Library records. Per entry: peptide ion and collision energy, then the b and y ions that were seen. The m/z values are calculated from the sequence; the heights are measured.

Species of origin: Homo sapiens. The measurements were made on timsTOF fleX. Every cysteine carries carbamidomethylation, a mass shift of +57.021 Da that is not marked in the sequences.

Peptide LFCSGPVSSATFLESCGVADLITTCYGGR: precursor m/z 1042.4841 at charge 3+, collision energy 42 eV
<pre>
662.297 : 2% = b(6)
713.304 : 1% = y(6)
814.351 : 4% = y(7)
848.397 : 2% = b(8)
879.893 : 2% = y(16)(2+)
927.435 : 100% = y(8)
935.429 : 3% = b(9)
936.435 : 13% = y(17)(2+)
1006.466 : 23% = b(10)
1009.969 : 4% = y(18)(2+)
1040.519 : 22% = y(9)
1060.493 : 3% = y(19)(2+)
1096.012 : 3% = y(20)(2+)
1107.514 : 3% = b(11)
1139.528 : 7% = y(21)(2+)
1155.546 : 5% = y(10)
1183.044 : 3% = y(22)(2+)
1226.583 : 4% = y(11)
1232.578 : 2% = y(23)(2+)
1254.582 : 3% = b(12)
1309.615 : 3% = y(25)(2+)
1325.652 : 5% = y(12)
1367.666 : 4% = b(13)
1382.673 : 2% = y(13)
</pre>

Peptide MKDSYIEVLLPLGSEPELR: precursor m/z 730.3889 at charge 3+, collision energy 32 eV
<pre>
730.373 : 63% = y(6)
867.392 : 60% = b(7)
900.479 : 15% = y(8)
966.460 : 63% = b(8)
997.531 : 91% = y(9)
1079.544 : 100% = b(9)
1110.615 : 39% = y(10)
</pre>

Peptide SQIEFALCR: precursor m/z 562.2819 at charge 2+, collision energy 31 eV
<pre>
458.225 : 24% = b(4)
666.339 : 21% = y(5)
789.414 : 27% = b(7)
795.382 : 26% = y(6)
908.466 : 100% = y(7)
</pre>

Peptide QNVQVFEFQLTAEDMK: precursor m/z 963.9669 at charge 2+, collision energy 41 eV
<pre>
470.236 : 30% = b(4)
807.392 : 14% = y(7)
935.450 : 98% = y(8)
992.484 : 72% = b(8)
1082.519 : 100% = y(9)
1120.542 : 67% = b(9)
1211.561 : 25% = y(10)
</pre>

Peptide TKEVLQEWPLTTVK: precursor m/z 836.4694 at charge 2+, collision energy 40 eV
<pre>
828.446 : 100% = b(7)
844.493 : 15% = y(7)
973.535 : 54% = y(8)
1014.525 : 14% = b(8)
1101.594 : 31% = y(9)
1224.662 : 43% = b(10)
</pre>

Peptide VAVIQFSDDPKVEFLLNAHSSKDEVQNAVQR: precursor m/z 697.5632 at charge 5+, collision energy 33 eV
<pre>
714.872 : 56% = b(13)(2+)
715.385 : 35% = y(6)
841.914 : 62% = y(15)(2+)
943.496 : 59% = y(8)
954.998 : 14% = y(17)(2+)
975.478 : 64% = b(9)
1028.532 : 79% = y(18)(2+)
1058.522 : 60% = y(9)
1072.531 : 12% = b(10)
1093.053 : 100% = y(19)(2+)
1149.592 : 45% = b(21)(2+)
</pre>

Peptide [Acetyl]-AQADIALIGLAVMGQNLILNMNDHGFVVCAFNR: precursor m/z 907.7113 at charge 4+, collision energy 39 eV
<pre>
661.309 : 33% = y(11)(2+)
725.383 : 53% = b(7)
766.366 : 100% = y(6)
838.467 : 28% = b(8)
840.872 : 85% = y(14)(2+)
895.488 : 30% = b(9)
897.414 : 13% = y(15)(2+)
953.956 : 53% = y(16)(2+)
1008.572 : 13% = b(10)
1010.498 : 48% = y(17)(2+)
1067.520 : 42% = y(18)(2+)
1069.525 : 94% = y(9)
1079.609 : 35% = b(11)
1131.549 : 76% = y(19)(2+)
1160.060 : 61% = y(20)(2+)
</pre>

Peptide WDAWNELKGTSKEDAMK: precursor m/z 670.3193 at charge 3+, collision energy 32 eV
<pre>
673.273 : 17% = b(5)
802.315 : 44% = b(6)
818.904 : 18% = y(14)(2+)
854.422 : 19% = y(15)(2+)
909.435 : 20% = y(8)
911.936 : 70% = y(16)(2+)
915.400 : 9% = b(7)
931.923 : 59% = b(16)(2+)
966.456 : 100% = y(9)
1094.551 : 65% = y(10)
</pre>

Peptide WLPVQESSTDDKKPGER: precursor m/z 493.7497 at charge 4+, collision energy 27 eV
<pre>
806.404 : 71% = b(14)(2+)
829.453 : 100% = y(7)
836.910 : 72% = y(15)(2+)
927.457 : 62% = b(8)
944.480 : 48% = y(8)
1028.505 : 60% = b(9)
1045.527 : 74% = y(9)
</pre>

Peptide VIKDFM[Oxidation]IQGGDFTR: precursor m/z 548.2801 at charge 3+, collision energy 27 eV
<pre>
780.363 : 72% = y(7)
863.470 : 49% = b(7)
893.448 : 100% = y(8)
991.528 : 43% = b(8)
1040.483 : 55% = y(9)
1048.550 : 43% = b(9)
1220.598 : 49% = b(11)
</pre>

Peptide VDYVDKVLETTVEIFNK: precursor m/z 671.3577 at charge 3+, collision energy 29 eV
<pre>
819.425 : 69% = b(7)
850.467 : 48% = y(7)
899.485 : 34% = y(15)(2+)
932.509 : 58% = b(8)
933.480 : 15% = b(16)(2+)
951.515 : 60% = y(8)
956.999 : 94% = y(16)(2+)
1061.551 : 60% = b(9)
1080.557 : 100% = y(9)
</pre>

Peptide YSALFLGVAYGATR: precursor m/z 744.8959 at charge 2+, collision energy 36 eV
<pre>
794.416 : 30% = y(8)
851.466 : 33% = b(8)
907.500 : 45% = y(9)
922.503 : 60% = b(9)
1054.568 : 100% = y(10)
</pre>

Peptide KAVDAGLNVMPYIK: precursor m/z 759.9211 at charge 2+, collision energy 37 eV
<pre>
864.465 : 82% = y(7)
868.489 : 88% = b(9)
977.549 : 54% = y(8)
999.529 : 50% = b(10)
1034.570 : 98% = y(9)
1105.607 : 100% = y(10)
1319.703 : 20% = y(12)
</pre>